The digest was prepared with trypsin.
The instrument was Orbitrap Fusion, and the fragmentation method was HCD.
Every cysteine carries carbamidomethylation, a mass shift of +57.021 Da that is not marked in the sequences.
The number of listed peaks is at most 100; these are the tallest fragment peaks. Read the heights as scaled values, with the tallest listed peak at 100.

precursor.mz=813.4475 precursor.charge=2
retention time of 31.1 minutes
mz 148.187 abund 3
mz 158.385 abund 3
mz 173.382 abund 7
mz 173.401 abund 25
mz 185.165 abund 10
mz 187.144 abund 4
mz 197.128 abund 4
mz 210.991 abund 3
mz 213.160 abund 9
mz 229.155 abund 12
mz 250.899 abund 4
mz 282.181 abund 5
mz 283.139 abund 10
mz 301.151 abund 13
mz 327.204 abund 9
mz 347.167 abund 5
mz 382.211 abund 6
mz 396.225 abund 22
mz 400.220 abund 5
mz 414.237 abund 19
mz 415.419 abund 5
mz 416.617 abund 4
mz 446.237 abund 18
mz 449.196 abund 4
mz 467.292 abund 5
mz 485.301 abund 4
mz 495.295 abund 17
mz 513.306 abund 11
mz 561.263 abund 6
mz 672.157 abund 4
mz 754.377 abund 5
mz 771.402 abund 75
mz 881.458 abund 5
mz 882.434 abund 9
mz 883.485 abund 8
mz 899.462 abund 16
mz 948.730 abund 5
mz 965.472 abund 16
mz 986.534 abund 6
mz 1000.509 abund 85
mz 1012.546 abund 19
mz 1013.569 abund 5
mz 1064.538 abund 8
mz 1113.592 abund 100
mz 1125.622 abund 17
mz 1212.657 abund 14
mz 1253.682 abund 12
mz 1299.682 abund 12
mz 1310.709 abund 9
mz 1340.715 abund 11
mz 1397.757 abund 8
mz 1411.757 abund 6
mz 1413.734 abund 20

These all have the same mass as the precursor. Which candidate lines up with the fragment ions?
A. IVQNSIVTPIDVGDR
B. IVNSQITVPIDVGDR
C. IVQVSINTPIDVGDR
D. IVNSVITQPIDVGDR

Answer: D

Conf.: 99%
Matched peaks: a2 185.165 | b2 213.160 | internal-VNS-18 283.139 | internal-VNS 301.151 | b3 327.204 | y3 347.167 | b4-18 396.225 | internal-VNSV 400.220 | b4 414.237 | y4 446.237 | b5-18 495.295 | b5 513.306 | y5 561.263 | y7-17 754.377 | y7 771.402 | y8-18 881.458 | y8-17 882.434 | y8 899.462 | y9 1000.509 | y10 1113.592 | y11 1212.657 | y12 1299.682 | y13 1413.734